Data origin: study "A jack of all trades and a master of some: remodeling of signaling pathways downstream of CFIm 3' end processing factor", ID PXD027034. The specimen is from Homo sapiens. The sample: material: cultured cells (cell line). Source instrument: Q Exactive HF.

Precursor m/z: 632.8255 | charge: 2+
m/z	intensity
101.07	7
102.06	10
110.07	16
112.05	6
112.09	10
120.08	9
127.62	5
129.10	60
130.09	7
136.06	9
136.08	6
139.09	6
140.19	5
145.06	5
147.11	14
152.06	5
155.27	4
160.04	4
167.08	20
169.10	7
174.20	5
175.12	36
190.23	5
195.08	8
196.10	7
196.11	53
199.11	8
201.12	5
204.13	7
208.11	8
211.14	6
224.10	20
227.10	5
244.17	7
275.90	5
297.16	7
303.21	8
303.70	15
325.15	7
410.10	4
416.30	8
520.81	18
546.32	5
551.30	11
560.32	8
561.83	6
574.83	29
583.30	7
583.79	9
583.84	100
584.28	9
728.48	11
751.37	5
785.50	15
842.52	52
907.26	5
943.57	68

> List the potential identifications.
GS[Phospho]PTGGAQLLKR
Probability correct: 0.98

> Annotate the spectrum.
ion	m/z
y1 +R	175.12
y2 +K	303.21
y3 +L	416.30
y6 +AQL	728.48
y7 +G	785.50
y8 +G	842.52
y9 +T	943.57
y10^2 +P	520.81
b3-H3PO4	224.10
b4-H3PO4	325.15
b9-H3PO4	751.37
parent-H3PO4^2	583.84
int. PT	199.11
Q immonium	101.07
R-NH3 immonium	112.09

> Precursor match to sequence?
Calculated m/z 632.8241 implies an error of +2.2 ppm.

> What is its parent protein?
Ribosomal RNA processing protein 1 homolog B (RRP1B, Q14684), residues 512 to 523.